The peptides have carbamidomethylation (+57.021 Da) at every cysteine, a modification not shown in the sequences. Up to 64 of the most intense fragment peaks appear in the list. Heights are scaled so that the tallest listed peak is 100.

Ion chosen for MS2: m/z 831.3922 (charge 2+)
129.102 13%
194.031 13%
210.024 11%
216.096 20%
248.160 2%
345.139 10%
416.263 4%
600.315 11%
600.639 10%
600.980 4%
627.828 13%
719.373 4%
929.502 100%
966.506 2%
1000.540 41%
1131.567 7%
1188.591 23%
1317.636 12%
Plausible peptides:
1. TNEEGMAPLTSDAVAR	very high, 99%
Modifications: none | Formula: C67H112N20O27S | Calculated mass: 1660.7726 Da | Precursor error: -1.7 ppm | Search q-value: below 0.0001 | Order not shown by the fragments: T1-N2, P8-L9, T10-D12, A13-R16
Marked peaks:
- y4, 416.263
- y7 +TSD, 719.373
- y9 +PL, 929.502
- y10 +A, 1000.540
- y11 +M, 1131.567
- y12 +G, 1188.591
- y13 +E, 1317.636
- b2 +TN, 216.096
- b3 +E, 345.139
- y6-H2O, 600.315

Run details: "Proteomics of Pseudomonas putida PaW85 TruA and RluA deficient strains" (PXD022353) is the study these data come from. Biological source: Pseudomonas putida KT2440. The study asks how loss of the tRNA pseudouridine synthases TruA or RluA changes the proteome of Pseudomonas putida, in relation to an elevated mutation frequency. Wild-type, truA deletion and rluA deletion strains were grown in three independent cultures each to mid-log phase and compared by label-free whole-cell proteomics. Conditions of this sample: strain: PaW85 (KT2440 isogenic); material: whole cells; genotype: truA deletion; medium: M9 glucose + casamino acids; time: mid-log phase. The protein sample was treated with trypsin for digestion. Acquired on LTQ Orbitrap XL.